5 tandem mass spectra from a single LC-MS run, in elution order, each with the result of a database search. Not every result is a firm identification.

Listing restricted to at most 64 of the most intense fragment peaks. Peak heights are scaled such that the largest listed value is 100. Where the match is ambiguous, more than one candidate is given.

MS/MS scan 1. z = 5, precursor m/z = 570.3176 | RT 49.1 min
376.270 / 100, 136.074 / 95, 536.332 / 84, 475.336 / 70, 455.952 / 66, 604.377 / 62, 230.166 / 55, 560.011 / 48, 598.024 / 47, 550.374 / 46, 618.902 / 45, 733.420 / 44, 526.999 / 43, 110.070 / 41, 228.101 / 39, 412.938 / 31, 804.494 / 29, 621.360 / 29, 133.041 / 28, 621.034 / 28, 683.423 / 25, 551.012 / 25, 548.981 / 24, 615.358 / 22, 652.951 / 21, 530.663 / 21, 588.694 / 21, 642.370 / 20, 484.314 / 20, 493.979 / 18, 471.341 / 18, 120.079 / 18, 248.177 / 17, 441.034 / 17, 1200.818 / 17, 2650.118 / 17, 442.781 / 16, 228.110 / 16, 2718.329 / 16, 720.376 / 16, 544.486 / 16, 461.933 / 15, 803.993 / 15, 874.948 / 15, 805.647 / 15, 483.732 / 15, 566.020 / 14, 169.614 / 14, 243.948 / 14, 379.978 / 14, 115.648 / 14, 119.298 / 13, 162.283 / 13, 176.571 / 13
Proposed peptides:
#1 K(+229.16)LTGIK(+229.16)HELQANC(+57.02)YEEVK(+229.16) - 60%
#2 (+229.16)-KLTGIK(+229.16)HELQANC(+57.02)YEEVK(+229.16) - 40%
Too few site-determining ions to place the modification firmly.
Fragment assignments, taking the likeliest candidate:
376.270 / 100 y1, 136.074 / 95 immonium Y, 536.332 / 84 b10(3+), 475.336 / 70 y2, 455.952 / 66 b8(3+), 604.377 / 62 y3, 230.166 / 55 intact tag, 560.011 / 48 b11(3+), 598.024 / 47 b12(3+), 550.374 / 46 b6(2+), 618.902 / 45 b7(2+), 733.420 / 44 y4, 526.999 / 43 ?, 110.070 / 41 immonium H, 228.101 / 39 ?, 412.938 / 31 b7(3+), 804.494 / 29 b10(2+) iso1, 621.360 / 29 ?, 133.041 / 28 immonium C(cam), 621.034 / 28 ?, 683.423 / 25 b8(2+), 551.012 / 25 ?, 548.981 / 24 ?, 615.358 / 22 ?, 652.951 / 21 ?, 530.663 / 21 ?, 588.694 / 21 ?, 642.370 / 20 ?, 484.314 / 20 ?, 493.979 / 18 ?, 471.341 / 18 b2, 120.079 / 18 ?, 248.177 / 17 ?, 441.034 / 17 ?, 1200.818 / 17 ?, 2650.118 / 17 ?, 442.781 / 16 ?, 228.110 / 16 ?, 2718.329 / 16 ?, 720.376 / 16 ?, 544.486 / 16 ?, 461.933 / 15 ?, 803.993 / 15 b10(2+), 874.948 / 15 ?, 805.647 / 15 ?, 483.732 / 15 ?, 566.020 / 14 ?, 169.614 / 14 ?, 243.948 / 14 ?, 379.978 / 14 ?, 115.648 / 14 ?, 119.298 / 13 ?, 162.283 / 13 ?, 176.571 / 13 ?

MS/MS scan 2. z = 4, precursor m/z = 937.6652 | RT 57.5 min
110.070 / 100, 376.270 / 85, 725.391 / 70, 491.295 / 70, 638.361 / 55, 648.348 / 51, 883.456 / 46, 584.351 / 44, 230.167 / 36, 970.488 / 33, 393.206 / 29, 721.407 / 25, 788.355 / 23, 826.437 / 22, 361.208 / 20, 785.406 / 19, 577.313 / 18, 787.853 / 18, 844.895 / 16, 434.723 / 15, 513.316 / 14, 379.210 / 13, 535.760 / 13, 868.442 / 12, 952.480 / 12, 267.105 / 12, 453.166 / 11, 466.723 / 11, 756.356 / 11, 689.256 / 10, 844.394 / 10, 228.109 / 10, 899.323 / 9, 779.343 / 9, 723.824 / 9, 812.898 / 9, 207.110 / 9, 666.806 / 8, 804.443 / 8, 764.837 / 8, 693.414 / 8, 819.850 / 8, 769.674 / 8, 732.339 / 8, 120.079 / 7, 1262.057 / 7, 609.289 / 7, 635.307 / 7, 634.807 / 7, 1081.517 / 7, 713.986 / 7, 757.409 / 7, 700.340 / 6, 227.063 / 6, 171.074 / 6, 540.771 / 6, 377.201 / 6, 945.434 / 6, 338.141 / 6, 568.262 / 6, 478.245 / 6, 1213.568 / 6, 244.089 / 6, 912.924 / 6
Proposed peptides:
#1 (+229.16)-M(+15.99)TVAHM(+31.99)WFDNQIHEADTTEDQSGTSFDK(+229.16) - 45%
#2 (+229.16)-M(+15.99)TVAHMW(+31.99)FDNQIHEADTTEDQSGTSFDK(+229.16) - 40%
Too few site-determining ions to place the modification firmly.
Fragment assignments, taking the likeliest candidate:
110.070 / 100 immonium H, 376.270 / 85 y1, 725.391 / 70 y4, 491.295 / 70 y2, 638.361 / 55 y3, 648.348 / 51 b4, 883.456 / 46 y6, 584.351 / 44 b4-CH4SO, 230.167 / 36 intact tag, 970.488 / 33 y7, 393.206 / 29 b5(2+), 721.407 / 25 b5-CH4SO, 788.355 / 23 ?, 826.437 / 22 y5, 361.208 / 20 ?, 785.406 / 19 b5, 577.313 / 18 b3, 787.853 / 18 ?, 844.895 / 16 ?, 434.723 / 15 ?, 513.316 / 14 b3-CH4SO, 379.210 / 13 ?, 535.760 / 13 ?, 868.442 / 12 ?, 952.480 / 12 y7-H2O, 267.105 / 12 HE internal, 453.166 / 11 HEAD internal, 466.723 / 11 ?, 756.356 / 11 ?, 689.256 / 10 ?, 844.394 / 10 ?, 228.109 / 10 ?, 899.323 / 9 ?, 779.343 / 9 ?, 723.824 / 9 ?, 812.898 / 9 ?, 207.110 / 9 ?, 666.806 / 8 ?, 804.443 / 8 ?, 764.837 / 8 ?, 693.414 / 8 ?, 819.850 / 8 b11(2+), 769.674 / 8 ?, 732.339 / 8 ?, 120.079 / 7 immonium F, 1262.057 / 7 ?, 609.289 / 7 ?, 635.307 / 7 ?, 634.807 / 7 ?, 1081.517 / 7 y8-NH3, 713.986 / 7 ?, 757.409 / 7 a5, 700.340 / 6 ?, 227.063 / 6 ?, 171.074 / 6 ?, 540.771 / 6 y8-H2O(2+), 377.201 / 6 b1, 945.434 / 6 ?, 338.141 / 6 HEA internal, 568.262 / 6 ?, 478.245 / 6 b2, 1213.568 / 6 y9, 244.089 / 6 DQ internal, 912.924 / 6 ?

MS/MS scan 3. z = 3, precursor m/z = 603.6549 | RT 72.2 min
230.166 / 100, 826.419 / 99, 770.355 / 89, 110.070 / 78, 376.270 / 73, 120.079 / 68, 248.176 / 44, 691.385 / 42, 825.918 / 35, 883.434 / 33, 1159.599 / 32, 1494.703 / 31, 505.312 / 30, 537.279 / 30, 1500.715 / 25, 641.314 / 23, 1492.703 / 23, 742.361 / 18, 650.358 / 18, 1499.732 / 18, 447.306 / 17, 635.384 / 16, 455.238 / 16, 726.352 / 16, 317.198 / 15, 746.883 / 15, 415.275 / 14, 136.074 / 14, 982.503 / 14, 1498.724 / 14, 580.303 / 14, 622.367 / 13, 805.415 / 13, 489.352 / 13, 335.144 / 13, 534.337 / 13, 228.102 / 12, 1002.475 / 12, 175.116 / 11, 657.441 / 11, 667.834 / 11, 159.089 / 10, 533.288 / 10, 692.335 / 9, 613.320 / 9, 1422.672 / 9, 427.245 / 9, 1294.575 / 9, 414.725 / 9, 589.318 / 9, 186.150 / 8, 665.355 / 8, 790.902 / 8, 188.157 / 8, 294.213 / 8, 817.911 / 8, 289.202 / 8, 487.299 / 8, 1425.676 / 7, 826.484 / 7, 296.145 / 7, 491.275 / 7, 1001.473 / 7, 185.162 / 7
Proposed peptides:
#1 (+229.16)-SYGIPYIETSAK(+229.16) with a sodium ion in place of a proton (+21.982 Da); the site is not settled - 90%
Fragment assignments:
230.166 / 100 intact tag, 826.419 / 99 ?, 770.355 / 89 ?, 110.070 / 78 ?, 376.270 / 73 y1, 120.079 / 68 ?, 248.176 / 44 ?, 691.385 / 42 ?, 825.918 / 35 ?, 883.434 / 33 ?, 1159.599 / 32 y8, 1494.703 / 31 ?, 505.312 / 30 ?, 537.279 / 30 b3, 1500.715 / 25 ?, 641.314 / 23 ?, 1492.703 / 23 ?, 742.361 / 18 ?, 650.358 / 18 b4, 1499.732 / 18 ?, 447.306 / 17 y2, 635.384 / 16 y4, 455.238 / 16 ?, 726.352 / 16 ?, 317.198 / 15 b1, 746.883 / 15 y11(2+), 415.275 / 14 ?, 136.074 / 14 immonium Y, 982.503 / 14 ?, 1498.724 / 14 ?, 580.303 / 14 y8(2+), 622.367 / 13 a4, 805.415 / 13 ?, 489.352 / 13 ?, 335.144 / 13 ?, 534.337 / 13 y3, 228.102 / 12 ?, 1002.475 / 12 ?, 175.116 / 11 ?, 657.441 / 11 ?, 667.834 / 11 ?, 159.089 / 10 ?, 533.288 / 10 ?, 692.335 / 9 ?, 613.320 / 9 ?, 1422.672 / 9 ?, 427.245 / 9 ?, 1294.575 / 9 ?, 414.725 / 9 ?, 589.318 / 9 ?, 186.150 / 8 ?, 665.355 / 8 y10(2+), 790.902 / 8 ?, 188.157 / 8 ?, 294.213 / 8 ?, 817.911 / 8 ?, 289.202 / 8 a1, 487.299 / 8 ?, 1425.676 / 7 ?, 826.484 / 7 ?, 296.145 / 7 ?, 491.275 / 7 ?, 1001.473 / 7 ?, 185.162 / 7 ?

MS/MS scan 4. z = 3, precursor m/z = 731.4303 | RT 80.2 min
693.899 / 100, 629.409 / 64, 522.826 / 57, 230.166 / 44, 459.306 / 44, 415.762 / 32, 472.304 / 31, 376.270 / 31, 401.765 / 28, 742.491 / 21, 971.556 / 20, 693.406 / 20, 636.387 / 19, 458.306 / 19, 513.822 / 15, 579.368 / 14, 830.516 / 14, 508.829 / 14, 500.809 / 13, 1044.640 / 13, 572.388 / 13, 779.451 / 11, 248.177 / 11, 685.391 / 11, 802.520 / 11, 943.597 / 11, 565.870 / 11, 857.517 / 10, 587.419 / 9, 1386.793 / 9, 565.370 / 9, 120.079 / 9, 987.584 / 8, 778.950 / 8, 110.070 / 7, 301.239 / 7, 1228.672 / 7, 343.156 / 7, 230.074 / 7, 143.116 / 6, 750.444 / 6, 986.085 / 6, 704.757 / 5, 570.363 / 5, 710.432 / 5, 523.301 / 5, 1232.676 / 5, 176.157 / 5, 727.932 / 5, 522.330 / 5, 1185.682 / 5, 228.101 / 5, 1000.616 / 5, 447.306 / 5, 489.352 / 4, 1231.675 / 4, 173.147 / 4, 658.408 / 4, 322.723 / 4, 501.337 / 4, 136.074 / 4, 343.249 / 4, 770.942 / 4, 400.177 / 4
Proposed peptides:
#1 (+229.16)-K(+229.16)GWLTINN(+0.98)IGIM(+15.99)K(+229.16) - 70%
#2 (+229.16)-K(+229.16)GWLTIN(+0.98)NIGIM(+15.99)K(+229.16) - 25%
Too few site-determining ions to place the modification firmly.
Fragment assignments, taking the likeliest candidate:
693.899 / 100 b8(2+), 629.409 / 64 y4-CH4SO, 522.826 / 57 b5(2+), 230.166 / 44 intact tag, 459.306 / 44 y2-CH4SO, 415.762 / 32 b3(2+), 472.304 / 31 b4(2+), 376.270 / 31 y1, 401.765 / 28 ?, 742.491 / 21 y5-CH4SO, 971.556 / 20 y7-CH4SO, 693.406 / 20 y4, 636.387 / 19 y3, 458.306 / 19 ?, 513.822 / 15 b5-H2O(2+), 579.368 / 14 b6(2+), 830.516 / 14 b3, 508.829 / 14 ?, 500.809 / 13 ?, 1044.640 / 13 b5, 572.388 / 13 y3-CH4SO, 779.451 / 11 b10(2+) iso1, 248.177 / 11 ?, 685.391 / 11 b8-NH3(2+), 802.520 / 11 a3, 943.597 / 11 b4, 565.870 / 11 ?, 857.517 / 10 y6-CH4SO, 587.419 / 9 b1, 1386.793 / 9 b8, 565.370 / 9 ?, 120.079 / 9 ?, 987.584 / 8 ?, 778.950 / 8 b10(2+), 110.070 / 7 ?, 301.239 / 7 ?, 1228.672 / 7 ?, 343.156 / 7 INN(+0.98) internal, 230.074 / 7 NN(+0.98) internal, 143.116 / 6 ?, 750.444 / 6 b9(2+), 986.085 / 6 ?, 704.757 / 5 ?, 570.363 / 5 b6-H2O(2+), 710.432 / 5 ?, 523.301 / 5 y2, 1232.676 / 5 y9-H2O iso1, 176.157 / 5 ?, 727.932 / 5 ?, 522.330 / 5 ?, 1185.682 / 5 y9-CH4SO, 228.101 / 5 ?, 1000.616 / 5 ?, 447.306 / 5 ?, 489.352 / 4 ?, 1231.675 / 4 y9-H2O, 173.147 / 4 ?, 658.408 / 4 ?, 322.723 / 4 b2(2+), 501.337 / 4 ?, 136.074 / 4 ?, 343.249 / 4 ?, 770.942 / 4 ?, 400.177 / 4 NN(+0.98)IG internal

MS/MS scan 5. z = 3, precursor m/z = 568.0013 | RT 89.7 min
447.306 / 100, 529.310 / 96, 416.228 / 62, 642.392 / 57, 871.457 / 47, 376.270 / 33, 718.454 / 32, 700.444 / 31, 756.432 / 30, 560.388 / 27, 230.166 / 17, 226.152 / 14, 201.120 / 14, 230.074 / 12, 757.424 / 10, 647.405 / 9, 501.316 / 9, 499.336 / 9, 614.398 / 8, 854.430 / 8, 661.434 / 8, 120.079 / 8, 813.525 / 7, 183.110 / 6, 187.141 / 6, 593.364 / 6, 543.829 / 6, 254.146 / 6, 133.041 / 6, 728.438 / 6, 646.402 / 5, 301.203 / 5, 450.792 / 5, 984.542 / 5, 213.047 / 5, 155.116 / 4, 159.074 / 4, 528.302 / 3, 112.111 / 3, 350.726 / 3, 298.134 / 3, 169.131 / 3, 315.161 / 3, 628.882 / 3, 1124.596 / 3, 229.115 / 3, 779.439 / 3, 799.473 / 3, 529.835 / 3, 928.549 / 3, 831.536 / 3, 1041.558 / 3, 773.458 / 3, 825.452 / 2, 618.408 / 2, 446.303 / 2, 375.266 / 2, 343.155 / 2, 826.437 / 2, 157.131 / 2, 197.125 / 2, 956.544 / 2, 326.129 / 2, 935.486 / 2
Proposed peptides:
#1 (+229.16)-ADLINN(+0.98)LGTIAK(+229.16) - 90%
#2 (+229.16)-ADLIN(+0.98)NLGTIAK(+229.16) - 10%
Too few site-determining ions to place the modification firmly.
Fragment assignments, taking the likeliest candidate:
447.306 / 100 y2, 529.310 / 96 b3, 416.228 / 62 b2, 642.392 / 57 b4, 871.457 / 47 b6, 376.270 / 33 y1, 718.454 / 32 y5, 700.444 / 31 y5-H2O, 756.432 / 30 b5, 560.388 / 27 y3, 230.166 / 17 intact tag, 226.152 / 14 ?, 201.120 / 14 DL-CO internal, 230.074 / 12 NN(+0.98) internal, 757.424 / 10 ?, 647.405 / 9 ?, 501.316 / 9 a3, 499.336 / 9 ?, 614.398 / 8 a4, 854.430 / 8 b6-NH3, 661.434 / 8 y4, 120.079 / 8 ?, 813.525 / 7 y6-H2O, 183.110 / 6 ?, 187.141 / 6 ?, 593.364 / 6 ?, 543.829 / 6 ?, 254.146 / 6 ?, 133.041 / 6 ?, 728.438 / 6 a5, 646.402 / 5 ?, 301.203 / 5 b1, 450.792 / 5 ?, 984.542 / 5 b7, 213.047 / 5 ?, 155.116 / 4 ?, 159.074 / 4 GT internal, 528.302 / 3 ?, 112.111 / 3 ?, 350.726 / 3 y5-H2O(2+), 298.134 / 3 ?, 169.131 / 3 ?, 315.161 / 3 ?, 628.882 / 3 ?, 1124.596 / 3 b9-H2O, 229.115 / 3 DL internal, 779.439 / 3 ?, 799.473 / 3 ?, 529.835 / 3 ?, 928.549 / 3 y7-H2O, 831.536 / 3 y6, 1041.558 / 3 b8, 773.458 / 3 ?, 825.452 / 2 ?, 618.408 / 2 ?, 446.303 / 2 ?, 375.266 / 2 ?, 343.155 / 2 INN(+0.98) internal, 826.437 / 2 ?, 157.131 / 2 ?, 197.125 / 2 ?, 956.544 / 2 a7, 326.129 / 2 ?, 935.486 / 2 ?

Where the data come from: Sample from Mus musculus. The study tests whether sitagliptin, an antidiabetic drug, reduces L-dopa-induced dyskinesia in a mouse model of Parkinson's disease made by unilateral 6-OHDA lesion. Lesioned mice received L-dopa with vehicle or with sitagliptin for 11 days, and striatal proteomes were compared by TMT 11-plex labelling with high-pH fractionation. Digestion was done with trypsin. For these measurements the instrument was Orbitrap Exploris 240 and fragmentation was done by HCD.